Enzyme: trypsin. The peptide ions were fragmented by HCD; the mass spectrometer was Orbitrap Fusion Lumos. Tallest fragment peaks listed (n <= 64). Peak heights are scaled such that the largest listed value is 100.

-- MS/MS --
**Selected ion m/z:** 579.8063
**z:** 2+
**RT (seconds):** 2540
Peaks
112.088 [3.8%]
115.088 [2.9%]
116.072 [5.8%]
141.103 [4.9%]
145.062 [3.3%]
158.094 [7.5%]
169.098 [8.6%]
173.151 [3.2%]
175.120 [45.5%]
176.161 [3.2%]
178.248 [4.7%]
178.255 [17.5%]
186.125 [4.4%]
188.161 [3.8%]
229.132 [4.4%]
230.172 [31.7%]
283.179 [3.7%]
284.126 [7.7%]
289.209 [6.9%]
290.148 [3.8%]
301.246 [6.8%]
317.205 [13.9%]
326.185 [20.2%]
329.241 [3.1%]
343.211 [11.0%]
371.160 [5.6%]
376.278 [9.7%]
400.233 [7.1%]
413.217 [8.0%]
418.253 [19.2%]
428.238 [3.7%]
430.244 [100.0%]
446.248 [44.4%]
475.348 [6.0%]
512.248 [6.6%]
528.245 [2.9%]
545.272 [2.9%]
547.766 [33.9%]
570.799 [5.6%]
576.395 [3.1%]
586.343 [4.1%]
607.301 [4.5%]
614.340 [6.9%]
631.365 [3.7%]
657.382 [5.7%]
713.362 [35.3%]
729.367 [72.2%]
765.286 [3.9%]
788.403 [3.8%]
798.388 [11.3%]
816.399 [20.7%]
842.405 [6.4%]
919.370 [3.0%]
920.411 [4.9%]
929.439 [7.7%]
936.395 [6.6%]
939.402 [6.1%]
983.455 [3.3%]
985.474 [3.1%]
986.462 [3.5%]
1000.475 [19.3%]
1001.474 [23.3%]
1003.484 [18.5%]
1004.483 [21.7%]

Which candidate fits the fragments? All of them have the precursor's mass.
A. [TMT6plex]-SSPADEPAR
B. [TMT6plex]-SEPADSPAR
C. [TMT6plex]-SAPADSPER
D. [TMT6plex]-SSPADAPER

Answer: B
The b and y ions that match come to 5 for A, 11 for B, 3 for C and 3 for D.

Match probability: 99%
Ions assigned: [(112.09, "immonium R-NH3"), (141.10, "int(PA-CO)"), (158.09, "y1-NH3"), (169.10, "int(PA)"), (175.12, "y1"), (229.13, "y2-NH3"), (230.17, "intact tag"), (284.13, "int(PAD)"), (289.21, "a1"), (317.21, "b1"), (326.19, "y3-NH3"), (343.21, "y3"), (371.16, "int(PADS)"), (413.22, "y4-NH3"), (418.25, "a2"), (428.24, "b2-H2O"), (430.24, "y4"), (446.25, "b2"), (528.25, "y5-NH3"), (545.27, "y5"), (570.80, "parent-H2O++"), (586.34, "a4"), (614.34, "b4"), (713.36, "y7"), (729.37, "b5"), (788.40, "a6"), (798.39, "b6-H2O"), (816.40, "b6"), (842.41, "y8")]